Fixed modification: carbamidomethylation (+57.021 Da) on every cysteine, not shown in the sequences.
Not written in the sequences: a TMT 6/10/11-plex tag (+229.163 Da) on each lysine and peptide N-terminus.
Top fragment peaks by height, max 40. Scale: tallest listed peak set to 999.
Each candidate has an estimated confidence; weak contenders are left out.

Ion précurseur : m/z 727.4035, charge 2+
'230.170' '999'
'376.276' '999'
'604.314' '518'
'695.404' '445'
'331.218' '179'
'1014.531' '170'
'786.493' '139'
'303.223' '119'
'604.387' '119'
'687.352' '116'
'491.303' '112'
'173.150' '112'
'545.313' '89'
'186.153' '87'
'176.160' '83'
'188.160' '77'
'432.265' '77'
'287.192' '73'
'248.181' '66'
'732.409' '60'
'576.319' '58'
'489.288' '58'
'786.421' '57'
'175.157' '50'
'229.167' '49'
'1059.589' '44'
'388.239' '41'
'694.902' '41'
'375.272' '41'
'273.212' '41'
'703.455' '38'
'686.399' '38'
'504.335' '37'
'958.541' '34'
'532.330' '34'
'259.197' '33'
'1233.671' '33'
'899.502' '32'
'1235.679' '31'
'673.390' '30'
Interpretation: TTGDM[+15.9949]VLDK - confident, 99%
Monoisotopic mass: 1452.7900 Da
Mass error: +1.7 ppm
Matched intensity: 79%
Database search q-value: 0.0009
Protein match: hydroxymethylbilane synthase (EMIHUDRAFT_423968, R1D641)
Position in protein: 81-89
Species: Emiliania huxleyi
Residues the ladder does not order: none
What each peak is: 376.276: y1, 491.303: y2, 604.387: y3, 703.455: y4, 331.218: b1, 432.265: b2, 489.288: b3, 604.314: b4, 786.493: y5-64, 958.541: y7-64, 1059.589: y8-64, 687.352: b5-64, 786.421: b6-64, 899.502: b7-64, 1014.531: b8-64, 303.223: a1, 576.319: a4, 695.404: precursor-64^2+, 230.170: tag ion

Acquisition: The origin of the sample is Emiliania huxleyi. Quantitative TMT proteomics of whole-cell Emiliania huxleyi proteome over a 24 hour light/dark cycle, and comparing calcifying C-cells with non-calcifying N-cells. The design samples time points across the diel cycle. Cells sonicated in SDS buffer, FASP/on-filter tryptic digest, TMT labelling, C18 desalting; nanoLC (EASY-nLC 1000, C18, 4 h gradient) on Q Exactive HF. Peptides were produced with trypsin as the protease. Instrument = Q Exactive HF; fragmentation = HCD.